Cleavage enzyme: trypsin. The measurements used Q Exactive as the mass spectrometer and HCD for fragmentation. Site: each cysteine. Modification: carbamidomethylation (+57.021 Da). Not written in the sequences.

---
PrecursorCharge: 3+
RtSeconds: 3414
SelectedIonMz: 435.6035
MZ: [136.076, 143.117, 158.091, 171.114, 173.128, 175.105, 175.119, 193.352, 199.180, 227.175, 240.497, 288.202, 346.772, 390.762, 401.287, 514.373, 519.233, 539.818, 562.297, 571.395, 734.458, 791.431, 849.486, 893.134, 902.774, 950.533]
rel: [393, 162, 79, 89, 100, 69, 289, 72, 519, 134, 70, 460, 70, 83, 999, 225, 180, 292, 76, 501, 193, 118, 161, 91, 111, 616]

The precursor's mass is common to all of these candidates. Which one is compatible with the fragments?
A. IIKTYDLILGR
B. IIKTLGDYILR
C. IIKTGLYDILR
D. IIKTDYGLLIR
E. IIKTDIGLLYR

It is D, IIKTDYGLLIR.

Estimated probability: 99%
Assigned peaks: 136.076 Imm-Y | 143.117 int GL-CO | 158.091 y1-NH3 | 171.114 int GL | 175.119 y1 | 199.180 a2 | 227.175 b2 | 288.202 y2 | 401.287 y3 | 514.373 y4 | 539.818 y9^2 | 571.395 y5 | 734.458 y6 | 791.431 b7 | 849.486 y7 | 950.533 y8